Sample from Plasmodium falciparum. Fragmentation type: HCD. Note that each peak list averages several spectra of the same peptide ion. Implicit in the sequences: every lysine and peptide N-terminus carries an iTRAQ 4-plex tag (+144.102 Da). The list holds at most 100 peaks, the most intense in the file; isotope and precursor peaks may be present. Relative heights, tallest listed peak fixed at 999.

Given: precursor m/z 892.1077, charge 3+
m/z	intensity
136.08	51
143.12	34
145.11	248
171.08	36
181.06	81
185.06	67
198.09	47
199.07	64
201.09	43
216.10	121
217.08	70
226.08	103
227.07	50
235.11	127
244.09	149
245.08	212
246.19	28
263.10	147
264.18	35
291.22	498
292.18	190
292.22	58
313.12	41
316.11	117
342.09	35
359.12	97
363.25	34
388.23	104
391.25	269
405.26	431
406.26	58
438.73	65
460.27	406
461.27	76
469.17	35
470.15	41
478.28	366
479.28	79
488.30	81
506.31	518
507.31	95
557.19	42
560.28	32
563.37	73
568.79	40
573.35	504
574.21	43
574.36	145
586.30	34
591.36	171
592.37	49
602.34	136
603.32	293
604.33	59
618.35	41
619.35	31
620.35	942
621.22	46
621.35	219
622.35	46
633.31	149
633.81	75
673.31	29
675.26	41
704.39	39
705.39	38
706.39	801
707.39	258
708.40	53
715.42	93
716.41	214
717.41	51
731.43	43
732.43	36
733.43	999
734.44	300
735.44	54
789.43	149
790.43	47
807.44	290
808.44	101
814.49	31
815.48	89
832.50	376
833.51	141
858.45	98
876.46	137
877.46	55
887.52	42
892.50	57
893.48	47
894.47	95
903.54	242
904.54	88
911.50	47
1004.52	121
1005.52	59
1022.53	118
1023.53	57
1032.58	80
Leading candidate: FVSIDTSQNEDFDEAVLNTNK
Estimated probability: 0.99
Molecular formula: C110[13C]6H180N28[15N]2O42 | Explained intensity: 89% | Backbone bonds with an ion: 16 of 20 | Residues the ladder does not order: N9-D13
Fragment annotation:
  145.11 tag ion
  198.09 int. SQ-H2O
  199.07 int. DT-H2O
  201.09 int. EA
  216.10 int. SQ
  217.08 int. DT
  226.08 int. NE-H2O
  227.07 int. ED-H2O
  235.11 int. DF-CO
  244.09 int. NE
  245.08 int. ED
  263.10 int. DF
  264.18 a1
  291.22 y1
  292.18 b1
  292.22 y1 13C
  316.11 int. DEA
  359.12 int. NED
  363.25 a2
  388.23 y2-NH3
  391.25 b2
  405.26 y2
  406.26 y2 13C
  460.27 b3-H2O
  461.27 b3-H2O 13C
  478.28 b3
  479.28 b3 13C
  488.30 y3-H2O
  506.31 y3
  507.31 y3 13C
  563.37 a4
  573.35 b4-H2O
  574.36 b4-H2O 13C
  591.36 b4
  592.37 b4 13C
  602.34 y4-H2O
  603.32 y4-NH3
  604.33 y4-NH3 13C
  620.35 y4
  621.35 y4 13C
  622.35 y4 13C2
  706.39 b5
  707.39 b5 13C
  708.40 b5 13C2
  715.42 y5-H2O
  716.41 y5-NH3
  717.41 y5-NH3 13C
  733.43 y5
  734.44 y5 13C
  735.44 y5 13C2
  789.43 b6-H2O
  790.43 b6-H2O 13C
  807.44 b6
  808.44 b6 13C
  814.49 y6-H2O
  815.48 y6-NH3
  832.50 y6
  833.51 y6 13C
  876.46 b7-H2O
  877.46 b7-H2O 13C
  894.47 b7
  903.54 y7
  904.54 y7 13C
  1004.52 b8-H2O
  1005.52 b8-H2O 13C
  1022.53 b8
  1023.53 b8 13C
  1032.58 y8